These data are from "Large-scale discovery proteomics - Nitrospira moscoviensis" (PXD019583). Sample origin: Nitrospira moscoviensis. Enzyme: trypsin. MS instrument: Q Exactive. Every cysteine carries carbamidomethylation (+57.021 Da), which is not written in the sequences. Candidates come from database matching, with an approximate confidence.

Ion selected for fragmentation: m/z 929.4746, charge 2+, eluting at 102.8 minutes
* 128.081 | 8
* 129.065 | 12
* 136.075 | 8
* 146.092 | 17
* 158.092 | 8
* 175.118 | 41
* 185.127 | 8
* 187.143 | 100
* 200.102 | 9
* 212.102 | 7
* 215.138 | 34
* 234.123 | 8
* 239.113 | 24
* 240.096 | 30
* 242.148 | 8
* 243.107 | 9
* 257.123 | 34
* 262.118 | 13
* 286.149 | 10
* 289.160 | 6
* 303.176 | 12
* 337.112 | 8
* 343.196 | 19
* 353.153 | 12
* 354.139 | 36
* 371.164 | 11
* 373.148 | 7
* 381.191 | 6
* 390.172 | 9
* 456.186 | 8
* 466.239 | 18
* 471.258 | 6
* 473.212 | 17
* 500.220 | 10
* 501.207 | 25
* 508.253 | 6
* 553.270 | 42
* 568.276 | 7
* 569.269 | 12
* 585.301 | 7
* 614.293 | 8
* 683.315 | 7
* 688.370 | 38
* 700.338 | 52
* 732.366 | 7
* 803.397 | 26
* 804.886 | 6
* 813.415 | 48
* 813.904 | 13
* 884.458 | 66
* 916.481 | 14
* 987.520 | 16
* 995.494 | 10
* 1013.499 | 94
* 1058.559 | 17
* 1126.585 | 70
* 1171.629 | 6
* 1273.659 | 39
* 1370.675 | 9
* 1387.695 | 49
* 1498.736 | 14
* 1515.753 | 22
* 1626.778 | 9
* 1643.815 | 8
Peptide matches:
  TIQQNFIEALFSYQR, 0.99
Calculated monoisotopic mass: 1856.9421 Da
Precursor mass error: -4.0 ppm
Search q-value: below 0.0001
Taxon: Nitrospira moscoviensis
Measured neutral mass: 1856.935 Da
Order not fixed by the main ion series: T1-I2
Annotated peaks: 187.143 a2, 1013.499 y8, 1126.585 y9, 884.458 y7, 700.338 y5, 1387.695 y11, 813.415 y6, 553.270 y4, 175.118 y1, 1273.659 y10, 215.138 b2, 257.123 int. QQ, 1515.753 y12, 343.196 b3, 466.239 y3, 1498.736 y12-17, 262.118 int. NF, 813.904 y13-17^2, 303.176 y2, 371.164 int. QQN, 286.149 y2-17, 995.494 y8-18, 1626.778 y13-17, 1370.675 y11-17, 243.107 int. QN, 158.092 y1-17, 242.148 int. IQ, 1643.815 y13, 234.123 int. NF-28, 185.127 int. AL, 136.075 immonium Y, 732.366 b6, 585.301 b5, 683.315 y5-17, 568.276 b5-17, 471.258 b4